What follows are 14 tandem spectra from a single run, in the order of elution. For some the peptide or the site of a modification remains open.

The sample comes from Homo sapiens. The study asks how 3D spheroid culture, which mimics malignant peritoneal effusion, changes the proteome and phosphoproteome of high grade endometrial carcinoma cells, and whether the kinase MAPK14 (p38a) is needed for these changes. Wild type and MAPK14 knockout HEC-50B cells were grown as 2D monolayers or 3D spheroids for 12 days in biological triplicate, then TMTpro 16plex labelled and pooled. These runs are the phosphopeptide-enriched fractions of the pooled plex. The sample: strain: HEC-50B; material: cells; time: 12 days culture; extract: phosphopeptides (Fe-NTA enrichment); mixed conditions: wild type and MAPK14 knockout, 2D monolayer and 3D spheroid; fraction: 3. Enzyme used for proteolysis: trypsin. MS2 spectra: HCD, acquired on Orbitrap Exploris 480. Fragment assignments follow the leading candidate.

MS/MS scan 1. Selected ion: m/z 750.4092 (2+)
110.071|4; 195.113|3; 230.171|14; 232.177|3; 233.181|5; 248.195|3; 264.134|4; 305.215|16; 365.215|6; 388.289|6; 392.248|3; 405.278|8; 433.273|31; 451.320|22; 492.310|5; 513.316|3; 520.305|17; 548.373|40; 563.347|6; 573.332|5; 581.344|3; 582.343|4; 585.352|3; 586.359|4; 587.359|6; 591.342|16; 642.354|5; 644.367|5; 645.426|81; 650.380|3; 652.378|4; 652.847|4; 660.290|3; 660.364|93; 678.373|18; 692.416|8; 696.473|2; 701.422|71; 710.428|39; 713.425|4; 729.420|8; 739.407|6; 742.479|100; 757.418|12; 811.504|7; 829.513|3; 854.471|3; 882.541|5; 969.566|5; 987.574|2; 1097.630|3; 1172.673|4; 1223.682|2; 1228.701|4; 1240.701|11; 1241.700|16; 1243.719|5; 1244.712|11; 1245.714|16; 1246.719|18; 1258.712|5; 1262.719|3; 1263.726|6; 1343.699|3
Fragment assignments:
ion	m/z
internal-PP	195.113
whole tag	305.215
a_1	405.278
b_1	433.273
y_1	451.320
a_2	492.310
b_2	520.305
y_2	548.373
a_3	563.347
b_3-H2O	573.332
b_3	591.342
y_3	645.426
b_4-H3PO4	660.364
parent-H3PO4++	701.422
y_4	742.479
b_5-H3PO4	757.418
y_5-H3PO4	811.504
b_6-H3PO4	854.471
y_6-H3PO4	882.541
y_7-H3PO4	969.566
Putative IDs: {"[+304.2071]-QSAS[+79.9663]PPPK[+304.2071]": 0.99}
Termini: one end was not made by the enzyme; Residues the ladder does not order: none

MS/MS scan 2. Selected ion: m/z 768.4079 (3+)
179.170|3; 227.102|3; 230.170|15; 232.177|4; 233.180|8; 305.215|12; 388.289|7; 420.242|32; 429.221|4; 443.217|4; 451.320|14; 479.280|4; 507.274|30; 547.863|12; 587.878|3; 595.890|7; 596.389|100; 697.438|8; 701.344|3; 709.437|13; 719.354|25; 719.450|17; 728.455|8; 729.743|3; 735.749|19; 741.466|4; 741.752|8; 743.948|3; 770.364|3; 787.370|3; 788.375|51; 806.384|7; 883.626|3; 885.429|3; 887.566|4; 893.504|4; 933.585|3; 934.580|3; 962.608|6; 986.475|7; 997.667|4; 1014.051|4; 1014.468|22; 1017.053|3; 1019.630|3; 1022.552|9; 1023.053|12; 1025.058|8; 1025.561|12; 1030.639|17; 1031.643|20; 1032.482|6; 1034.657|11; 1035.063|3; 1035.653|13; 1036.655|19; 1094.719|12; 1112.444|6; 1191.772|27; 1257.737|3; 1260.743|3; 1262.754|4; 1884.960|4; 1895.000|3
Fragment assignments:
ion	m/z
internal-PE	227.102
whole tag	305.215
b_1	420.242
y_1	451.320
a_2	479.280
b_2	507.274
y_4++	547.863
y_5-NH3++	587.878
y_5++	596.389
b_4-H2O	701.344
y_7++	709.437
b_4	719.354
parent-H3PO4+++	735.749
y_8-H3PO4++	743.948
b_5-H3PO4	788.375
y_2	883.626
b_6-H3PO4	885.429
y_11-H3PO4++	893.504
y_3	997.667
b_7-H3PO4	1014.468
y_4	1094.719
b_7	1112.444
y_5	1191.772
Putative IDs: {"[+304.2071]-DSPDS[+79.9663]PEPPNK[+304.2071]K[+304.2071]": 0.99}
Residues the ladder does not order: P3-D4, P6-E7

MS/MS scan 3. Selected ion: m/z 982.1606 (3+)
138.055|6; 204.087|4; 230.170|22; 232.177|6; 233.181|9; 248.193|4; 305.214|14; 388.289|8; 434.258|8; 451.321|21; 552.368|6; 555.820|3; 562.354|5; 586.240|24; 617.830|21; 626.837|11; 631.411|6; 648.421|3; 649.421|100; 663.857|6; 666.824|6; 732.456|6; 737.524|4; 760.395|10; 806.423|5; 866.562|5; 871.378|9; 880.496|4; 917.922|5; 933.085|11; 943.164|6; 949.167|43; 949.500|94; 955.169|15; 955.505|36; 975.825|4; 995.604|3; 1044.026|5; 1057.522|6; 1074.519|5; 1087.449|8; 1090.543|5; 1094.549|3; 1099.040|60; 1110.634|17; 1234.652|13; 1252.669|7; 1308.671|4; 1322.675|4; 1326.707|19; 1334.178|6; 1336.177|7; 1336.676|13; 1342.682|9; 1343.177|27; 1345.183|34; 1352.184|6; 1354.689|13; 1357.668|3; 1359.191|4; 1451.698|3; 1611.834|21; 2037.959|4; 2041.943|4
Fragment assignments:
ion	m/z
whole tag	305.214
b_1	434.258
y_1	451.321
y_2	552.368
b_4++	555.820
internal-K[+304.2071]E	562.354
y_8-H3PO4++	617.830
y_3-H2O	631.411
y_3	649.421
b_6++	663.857
y_8++	666.824
y_4-H3PO4	732.456
y_11-H3PO4++	760.395
b_9++	806.423
b_2	866.562
parent-H3PO4+++	949.167
parent-H3PO4+++ iso1	949.500
parent-H2O+++	975.825
b_3	995.604
b_13++	1057.522
b_14-H3PO4++	1099.040
b_4	1110.634
y_8-H3PO4	1234.652
b_6	1326.707
b_9	1611.834
Putative IDs: {"[+304.2071]-EK[+304.2071]EDTDVADGC[+57.0215]RET[+79.9663]PTK[+304.2071] at M+1": 0.99}
Residues the ladder does not order: T5-D6, V7-D9, G10-E13

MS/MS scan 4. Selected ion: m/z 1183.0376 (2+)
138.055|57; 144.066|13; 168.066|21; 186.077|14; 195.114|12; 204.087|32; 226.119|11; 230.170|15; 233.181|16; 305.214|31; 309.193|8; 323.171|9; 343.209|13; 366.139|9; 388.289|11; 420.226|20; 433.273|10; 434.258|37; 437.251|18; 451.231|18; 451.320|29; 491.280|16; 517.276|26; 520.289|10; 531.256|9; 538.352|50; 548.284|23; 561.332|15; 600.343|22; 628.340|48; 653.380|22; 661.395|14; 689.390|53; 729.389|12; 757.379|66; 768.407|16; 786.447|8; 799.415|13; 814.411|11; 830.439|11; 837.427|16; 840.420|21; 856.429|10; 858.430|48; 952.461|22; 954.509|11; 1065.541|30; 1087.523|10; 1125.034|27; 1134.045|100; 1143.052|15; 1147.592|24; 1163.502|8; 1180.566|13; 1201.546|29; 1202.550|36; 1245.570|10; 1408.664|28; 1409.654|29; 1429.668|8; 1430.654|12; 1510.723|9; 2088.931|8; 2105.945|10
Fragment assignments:
ion	m/z
whole tag	305.214
b_1	434.258
y_1	451.320
b_2	491.280
y_2	538.352
a_3	600.343
b_3	628.340
y_3	653.380
a_4	729.389
b_4	757.379
y_4	768.407
a_5	830.439
y_5-H3PO4	837.427
b_5-H2O	840.420
b_5	858.430
y_6-H3PO4	952.461
y_7-H3PO4	1065.541
y_7	1163.502
y_8-H3PO4	1180.566
b_8	1201.546
b_8 iso1	1202.550
y_10-H3PO4	1408.664
b_10	1429.668
Putative IDs: {"[+304.2071]-EGHETPMDIDS[+79.9663]DDSK[+304.2071] at M+1": 0.99}
Residues the ladder does not order: P6-D8, I9-D10

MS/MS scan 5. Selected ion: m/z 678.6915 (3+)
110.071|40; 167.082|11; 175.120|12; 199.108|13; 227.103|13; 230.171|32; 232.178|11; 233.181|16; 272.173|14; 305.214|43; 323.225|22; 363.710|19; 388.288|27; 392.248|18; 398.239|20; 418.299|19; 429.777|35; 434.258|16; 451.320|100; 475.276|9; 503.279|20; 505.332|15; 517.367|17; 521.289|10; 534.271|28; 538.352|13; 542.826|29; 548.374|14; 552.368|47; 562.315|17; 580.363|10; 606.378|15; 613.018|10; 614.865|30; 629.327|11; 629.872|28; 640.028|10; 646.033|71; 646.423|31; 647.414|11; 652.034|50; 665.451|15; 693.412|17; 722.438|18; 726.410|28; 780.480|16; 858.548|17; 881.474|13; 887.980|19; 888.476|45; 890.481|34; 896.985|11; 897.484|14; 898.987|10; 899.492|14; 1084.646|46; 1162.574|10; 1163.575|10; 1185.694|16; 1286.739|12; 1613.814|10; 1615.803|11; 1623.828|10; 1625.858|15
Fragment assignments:
ion	m/z
y_1	175.120
y_2	272.173
whole tag	305.214
y_5++	429.777
b_1	434.258
b_2-H2O	503.279
b_2	521.289
y_11+++	534.271
y_7++	542.826
parent-H3PO4+++	646.033
y_5	858.548
y_7	1084.646
y_8	1185.694
Putative IDs: {"[+304.2071]-ESFT[+79.9663]TPEGPK[+304.2071]PR": 0.60, "[+304.2071]-ESFTT[+79.9663]PEGPK[+304.2071]PR": 0.20, "[+304.2071]-ES[+79.9663]FTTPEGPK[+304.2071]PR": 0.15}

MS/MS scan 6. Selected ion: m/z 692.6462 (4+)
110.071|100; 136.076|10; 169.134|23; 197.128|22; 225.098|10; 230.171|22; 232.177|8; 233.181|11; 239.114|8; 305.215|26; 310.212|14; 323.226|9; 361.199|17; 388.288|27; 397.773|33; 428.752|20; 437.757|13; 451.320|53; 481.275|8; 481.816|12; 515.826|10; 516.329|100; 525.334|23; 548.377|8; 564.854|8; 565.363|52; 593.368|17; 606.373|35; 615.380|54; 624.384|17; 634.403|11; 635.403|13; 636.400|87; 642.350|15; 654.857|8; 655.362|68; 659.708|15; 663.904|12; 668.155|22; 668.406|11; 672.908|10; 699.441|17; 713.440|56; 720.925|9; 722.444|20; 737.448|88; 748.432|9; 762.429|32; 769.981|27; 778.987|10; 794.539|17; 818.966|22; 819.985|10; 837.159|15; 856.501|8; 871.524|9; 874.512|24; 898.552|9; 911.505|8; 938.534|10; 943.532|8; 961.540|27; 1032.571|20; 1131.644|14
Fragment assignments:
ion	m/z
Imm-H	110.071
internal-PV-CO	169.134
internal-PV	197.128
internal-SH	225.098
internal-HT	239.114
whole tag	305.215
internal-PVI	310.212
b_2++	397.773
y_5-H2O++	428.752
y_5++	437.757
y_1	451.320
y_6++	481.275
b_4++	481.816
b_5-H3PO4++	516.329
b_6-H3PO4++	564.854
y_2	565.363
b_7-H3PO4++	615.380
y_3	636.400
b_7-H2O++	655.362
b_8-H3PO4++	663.904
parent-H3PO4++++	668.155
parent-H3PO4++++ iso1	668.406
b_9-H3PO4++	713.440
y_11++	720.925
y_4	737.448
b_9++	762.429
b_10-H3PO4++	769.981
b_2	794.539
b_10++	818.966
y_13++	819.985
y_5-H2O	856.501
y_5	874.512
b_13-H3PO4++	898.552
b_13-H2O++	938.534
y_6-H2O	943.532
y_6	961.540
y_7	1032.571
y_8	1131.644
Putative IDs: {"[+304.2071]-GK[+304.2071]PAS[+79.9663]PTPVIVASHTANK[+304.2071]": 0.95}
Termini: one end was not made by the enzyme; Residues the ladder does not order: G1-K2, P3-A4, P6-T7, P8-V9

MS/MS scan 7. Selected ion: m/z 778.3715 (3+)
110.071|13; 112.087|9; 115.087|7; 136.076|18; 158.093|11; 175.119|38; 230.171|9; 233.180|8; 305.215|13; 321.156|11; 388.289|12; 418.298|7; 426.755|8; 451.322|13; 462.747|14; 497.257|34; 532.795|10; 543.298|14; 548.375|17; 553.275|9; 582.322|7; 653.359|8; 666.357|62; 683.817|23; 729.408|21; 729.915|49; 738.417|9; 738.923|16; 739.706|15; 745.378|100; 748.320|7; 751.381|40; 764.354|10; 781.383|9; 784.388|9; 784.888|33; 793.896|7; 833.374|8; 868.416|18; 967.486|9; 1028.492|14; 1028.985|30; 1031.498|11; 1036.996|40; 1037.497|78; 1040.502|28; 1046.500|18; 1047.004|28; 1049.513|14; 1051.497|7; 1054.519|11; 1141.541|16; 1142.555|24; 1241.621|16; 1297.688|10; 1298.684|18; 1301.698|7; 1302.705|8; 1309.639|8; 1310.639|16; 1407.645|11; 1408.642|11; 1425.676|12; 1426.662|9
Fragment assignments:
ion	m/z
Imm-R-NH3	112.087
Imm-Y	136.076
y_1-NH3	158.093
y_1	175.119
whole tag	305.215
y_2-NH3	321.156
b_5++	462.747
b_6-H3PO4++	497.257
y_4	553.275
b_2	582.322
b_3	653.359
y_5	666.357
y_6-NH3	764.354
y_6	781.383
b_12-H3PO4++	784.388
b_12-H3PO4++ iso1	784.888
b_12++	833.374
y_7	868.416
y_8	967.486
y_9-NH3	1037.497
y_9	1054.519
y_10	1141.541
y_12-H3PO4	1309.639
y_12-H3PO4 iso1	1310.639
Putative IDs: {"[+304.2071]-NYARDS[+79.9663]VSSVSDISQYR at M+2": 0.99}
Residues the ladder does not order: N1-Y2, R4-D5, S6-V7, S14-Y16

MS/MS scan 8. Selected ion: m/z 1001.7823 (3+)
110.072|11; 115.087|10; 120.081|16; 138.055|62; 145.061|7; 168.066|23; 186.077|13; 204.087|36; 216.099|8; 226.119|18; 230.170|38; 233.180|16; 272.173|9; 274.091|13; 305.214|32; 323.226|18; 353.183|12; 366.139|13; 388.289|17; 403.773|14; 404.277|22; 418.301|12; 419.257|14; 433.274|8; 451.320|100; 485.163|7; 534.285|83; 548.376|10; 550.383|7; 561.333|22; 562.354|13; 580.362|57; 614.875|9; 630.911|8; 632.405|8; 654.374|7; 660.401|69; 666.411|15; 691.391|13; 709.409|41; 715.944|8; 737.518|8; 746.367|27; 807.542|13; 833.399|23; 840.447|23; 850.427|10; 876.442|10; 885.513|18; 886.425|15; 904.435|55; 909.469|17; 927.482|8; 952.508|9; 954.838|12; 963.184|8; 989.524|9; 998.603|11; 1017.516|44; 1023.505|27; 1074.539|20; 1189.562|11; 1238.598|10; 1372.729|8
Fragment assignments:
ion	m/z
Imm-F	120.081
internal-GS	145.061
whole tag	305.214
b_1	419.257
y_1	451.320
b_2	534.285
y_2-H2O	562.354
y_2	580.362
y_3-H2O	691.391
y_3	709.409
b_4	746.367
b_5	833.399
y_4	840.447
a_6	876.442
b_6-H2O	886.425
b_6	904.435
y_5-H2O	909.469
y_5	927.482
a_7	989.524
b_7	1017.516
y_6-H2O	1023.505
b_8	1074.539
b_9	1189.562
y_8-H3PO4	1238.598
Putative IDs: {"[+304.2071]-NDPDSALGN[+0.9840]GSGEFS[+79.9663]QNSMEEK[+304.2071] at M+1": 0.80, "[+304.2071]-NDPDSALGNGSGEFSQNS[+79.9663]MEEK[+304.2071] at M+2": 0.05}

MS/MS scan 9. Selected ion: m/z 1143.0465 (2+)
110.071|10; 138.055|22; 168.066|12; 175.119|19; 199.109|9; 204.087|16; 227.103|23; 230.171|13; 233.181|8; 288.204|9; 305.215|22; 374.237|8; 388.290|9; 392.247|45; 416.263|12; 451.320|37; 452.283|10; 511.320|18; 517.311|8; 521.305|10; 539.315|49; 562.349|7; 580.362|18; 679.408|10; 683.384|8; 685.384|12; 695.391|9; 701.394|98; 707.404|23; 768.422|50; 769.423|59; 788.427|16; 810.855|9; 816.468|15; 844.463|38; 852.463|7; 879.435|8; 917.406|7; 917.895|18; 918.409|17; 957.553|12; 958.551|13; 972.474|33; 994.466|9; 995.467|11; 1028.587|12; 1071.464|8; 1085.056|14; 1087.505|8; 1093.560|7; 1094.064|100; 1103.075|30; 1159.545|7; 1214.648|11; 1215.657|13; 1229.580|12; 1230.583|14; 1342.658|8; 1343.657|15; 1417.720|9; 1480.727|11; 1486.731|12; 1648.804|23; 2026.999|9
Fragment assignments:
ion	m/z
Imm-H	110.071
y_1	175.119
y_2	288.204
whole tag	305.215
b_1	392.247
y_3	416.263
a_2	511.320
y_4	517.311
b_2-H2O	521.305
b_2	539.315
a_4	679.408
y_6-H2O	683.384
y_6	701.394
b_4	707.404
y_7	788.427
a_5	816.468
b_5	844.463
b_6	957.553
b_6 iso1	958.551
y_9-H3PO4	972.474
b_7	1028.587
y_10-H3PO4	1087.505
parent-H3PO4++	1093.560
parent-H3PO4++ iso1	1094.064
b_9	1214.648
b_9 iso1	1215.657
y_12-H3PO4	1229.580
y_12-H3PO4 iso1	1230.583
y_13-H3PO4	1342.658
y_13-H3PO4 iso1	1343.657
Putative IDs: {"[+304.2071]-SFPAHLAADS[+79.9663]DSPSTQLR at M+1": 0.90, "[+304.2071]-SFPAHLAADSDS[+79.9663]PSTQLR at M+1": 0.10}
Residues the ladder does not order: P3-A4, A8-D9, S10-D11, P13-S14

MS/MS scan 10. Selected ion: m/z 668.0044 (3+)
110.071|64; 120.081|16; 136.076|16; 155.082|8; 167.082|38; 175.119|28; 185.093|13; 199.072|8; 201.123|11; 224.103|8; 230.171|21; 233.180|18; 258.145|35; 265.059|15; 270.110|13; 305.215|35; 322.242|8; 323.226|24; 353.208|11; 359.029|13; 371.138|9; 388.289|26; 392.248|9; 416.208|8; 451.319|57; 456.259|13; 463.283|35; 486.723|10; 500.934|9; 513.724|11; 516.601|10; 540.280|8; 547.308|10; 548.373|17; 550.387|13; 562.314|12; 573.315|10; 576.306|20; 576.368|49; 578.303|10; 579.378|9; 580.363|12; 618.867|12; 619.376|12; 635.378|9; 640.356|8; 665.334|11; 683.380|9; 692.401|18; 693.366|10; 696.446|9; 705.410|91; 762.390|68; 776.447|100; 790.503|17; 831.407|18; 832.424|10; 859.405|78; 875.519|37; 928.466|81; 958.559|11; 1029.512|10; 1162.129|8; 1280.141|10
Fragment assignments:
ion	m/z
Imm-F	120.081
internal-PS-H2O	167.082
y_1	175.119
internal-PS	185.093
internal-VT	201.123
internal-PS[+79.9663]	265.059
whole tag	305.215
b_1	392.248
y_7-H3PO4++	416.208
b_2	463.283
y_8++	513.724
a_3	548.373
b_3	576.368
y_4	578.303
y_5	665.334
b_4	705.410
y_6	762.390
b_5	776.447
y_7-H3PO4	831.407
b_6	875.519
y_8-H3PO4	928.466
b_7-H2O	958.559
y_9-H3PO4	1029.512
Putative IDs: {"[+304.2071]-SALEAVTPS[+79.9663]PSFQQR": 0.99}
Termini: one end was not made by the enzyme; Residues the ladder does not order: P8-S9, F12-Q14

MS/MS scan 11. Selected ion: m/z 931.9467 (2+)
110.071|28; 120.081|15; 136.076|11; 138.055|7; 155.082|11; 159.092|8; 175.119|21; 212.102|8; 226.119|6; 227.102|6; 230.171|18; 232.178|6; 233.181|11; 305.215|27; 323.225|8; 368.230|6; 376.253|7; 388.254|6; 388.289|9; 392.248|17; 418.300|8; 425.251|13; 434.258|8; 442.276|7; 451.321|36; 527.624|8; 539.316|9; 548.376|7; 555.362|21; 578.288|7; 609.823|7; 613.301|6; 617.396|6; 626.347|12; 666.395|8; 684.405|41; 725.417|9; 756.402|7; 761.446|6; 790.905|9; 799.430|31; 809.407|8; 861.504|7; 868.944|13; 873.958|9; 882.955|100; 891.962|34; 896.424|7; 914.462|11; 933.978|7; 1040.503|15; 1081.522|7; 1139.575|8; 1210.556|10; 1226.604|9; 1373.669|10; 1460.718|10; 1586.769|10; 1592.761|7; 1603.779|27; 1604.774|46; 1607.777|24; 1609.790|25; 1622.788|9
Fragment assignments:
ion	m/z
Imm-F	120.081
internal-GP	155.082
y_1	175.119
whole tag	305.215
y_3-NH3	368.230
b_1	392.248
y_4-NH3	425.251
y_4	442.276
b_2	539.316
y_5	555.362
b_3	626.347
y_6-H2O	666.395
y_6	684.405
b_4	725.417
y_7	799.430
parent-H3PO4++	882.955
y_8	914.462
y_10-H3PO4	1040.503
b_8-H3PO4	1081.522
y_11-H3PO4	1139.575
b_9-H3PO4	1210.556
y_12-H3PO4	1226.604
y_13-H3PO4	1373.669
Putative IDs: {"[+304.2071]-SFSVGS[+79.9663]DDELGPIR": 0.99}
Termini: one end was not made by the enzyme; Residues the ladder does not order: G5-S6, G11-I13

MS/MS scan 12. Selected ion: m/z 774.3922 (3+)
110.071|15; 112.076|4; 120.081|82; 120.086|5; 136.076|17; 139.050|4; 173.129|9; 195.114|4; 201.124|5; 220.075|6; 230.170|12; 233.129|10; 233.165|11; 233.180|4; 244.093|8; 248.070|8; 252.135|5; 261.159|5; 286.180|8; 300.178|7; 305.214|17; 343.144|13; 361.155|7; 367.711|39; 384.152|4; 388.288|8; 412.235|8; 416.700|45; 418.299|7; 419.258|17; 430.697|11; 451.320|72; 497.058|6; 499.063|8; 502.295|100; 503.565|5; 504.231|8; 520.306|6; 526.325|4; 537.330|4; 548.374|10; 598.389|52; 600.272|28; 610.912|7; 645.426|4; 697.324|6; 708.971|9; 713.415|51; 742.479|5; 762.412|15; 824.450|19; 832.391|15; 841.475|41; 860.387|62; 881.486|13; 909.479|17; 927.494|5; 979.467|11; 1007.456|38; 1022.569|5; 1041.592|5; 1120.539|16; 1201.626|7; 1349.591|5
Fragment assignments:
ion	m/z
Imm-F	120.081
Imm-Y	136.076
internal-SI-CO	173.129
internal-SI	201.124
internal-C[+57.0215]S-CO	220.075
internal-FI-CO	233.165
internal-QD	244.093
internal-C[+57.0215]S	248.070
internal-FI	261.159
whole tag	305.214
internal-IC[+57.0215]S-H2O	343.144
internal-IC[+57.0215]S	361.155
y_4-H2O++	412.235
b_1	419.258
y_1	451.320
b_2-H3PO4	502.295
y_2	598.389
b_2	600.272
b_3	697.324
y_3	713.415
b_4-H3PO4	762.412
y_4-NH3	824.450
a_4	832.391
y_4	841.475
b_4	860.387
b_5-H3PO4	909.479
a_5	979.467
b_5	1007.456
b_6-H3PO4	1022.569
y_6	1041.592
b_6	1120.539
y_7	1201.626
b_8-H2O	1349.591
Putative IDs: {"[+304.2071]-NT[+79.9663]PYFIC[+57.0215]SIQDFK[+304.2071]": 0.99}
Termini: one end was not made by the enzyme; Residues the ladder does not order: S8-I9

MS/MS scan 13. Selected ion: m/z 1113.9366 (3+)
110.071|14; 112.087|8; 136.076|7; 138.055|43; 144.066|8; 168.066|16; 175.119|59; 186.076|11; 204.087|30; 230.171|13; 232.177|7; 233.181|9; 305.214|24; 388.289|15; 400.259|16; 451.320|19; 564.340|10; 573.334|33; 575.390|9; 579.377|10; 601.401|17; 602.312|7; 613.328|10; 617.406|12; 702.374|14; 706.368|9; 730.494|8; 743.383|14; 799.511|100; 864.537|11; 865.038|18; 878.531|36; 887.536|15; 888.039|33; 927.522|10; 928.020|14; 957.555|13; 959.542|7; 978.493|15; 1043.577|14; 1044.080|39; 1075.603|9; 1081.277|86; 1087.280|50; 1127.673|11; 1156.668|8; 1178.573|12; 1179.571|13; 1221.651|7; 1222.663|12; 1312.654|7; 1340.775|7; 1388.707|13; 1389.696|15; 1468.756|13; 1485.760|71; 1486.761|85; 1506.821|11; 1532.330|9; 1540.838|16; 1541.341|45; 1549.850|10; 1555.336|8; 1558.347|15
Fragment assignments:
ion	m/z
Imm-R-NH3	112.087
y_1	175.119
whole tag	305.214
b_5-H3PO4++	400.259
y_5	573.334
internal-PAK[+304.2071]	601.401
b_3	617.406
y_6	702.374
b_4	730.494
y_13++	743.383
b_5-H3PO4	799.511
b_11-H3PO4++	878.531
b_11++	927.522
b_11++ iso1	928.020
internal-PC[+57.0215]VPAK[+304.2071]	957.555
y_14++	959.542
y_8	978.493
y_16++	1043.577
y_16++ iso1	1044.080
y_10	1178.573
y_10 iso1	1179.571
y_19++	1221.651
y_12	1388.707
y_13	1485.760
y_13 iso1	1486.761
Putative IDs: {"[+304.2071]-VGRLS[+79.9663]PC[+57.0215]VPAK[+304.2071]PPLAEFEEGLLDR at M+1": 0.99}
Residues the ladder does not order: V1-R3, P6-V8, P9-A10, P13-L14, A15-E16, F17-E18, G20-D23

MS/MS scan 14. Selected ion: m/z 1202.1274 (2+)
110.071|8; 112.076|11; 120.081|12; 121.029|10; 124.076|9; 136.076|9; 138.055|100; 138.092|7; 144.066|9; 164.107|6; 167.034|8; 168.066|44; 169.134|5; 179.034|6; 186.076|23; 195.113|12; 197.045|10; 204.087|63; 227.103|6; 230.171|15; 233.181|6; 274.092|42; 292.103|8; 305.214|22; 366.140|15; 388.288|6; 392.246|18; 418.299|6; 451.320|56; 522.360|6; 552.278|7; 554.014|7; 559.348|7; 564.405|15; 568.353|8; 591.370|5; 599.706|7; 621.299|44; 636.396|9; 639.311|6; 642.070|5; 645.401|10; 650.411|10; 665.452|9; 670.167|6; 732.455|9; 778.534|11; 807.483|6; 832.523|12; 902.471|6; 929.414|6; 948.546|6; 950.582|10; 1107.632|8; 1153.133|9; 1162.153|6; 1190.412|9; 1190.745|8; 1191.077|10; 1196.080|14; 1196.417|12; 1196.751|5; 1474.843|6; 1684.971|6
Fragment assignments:
ion	m/z
Imm-F	120.081
whole tag	305.214
b_1	392.246
y_1	451.320
b_2	552.278
y_2	564.405
b_3-H3PO4	621.299
y_3	665.452
y_4	778.534
b_6-H3PO4	902.471
b_5	929.414
y_6	950.582
Putative IDs: {"[+304.2071]-SC[+57.0215]S[+79.9663]PLAFSAFGDLTIK[+304.2071] at M+1": 0.98}
Residues the ladder does not order: S3-L5, A6-F10, G11-D12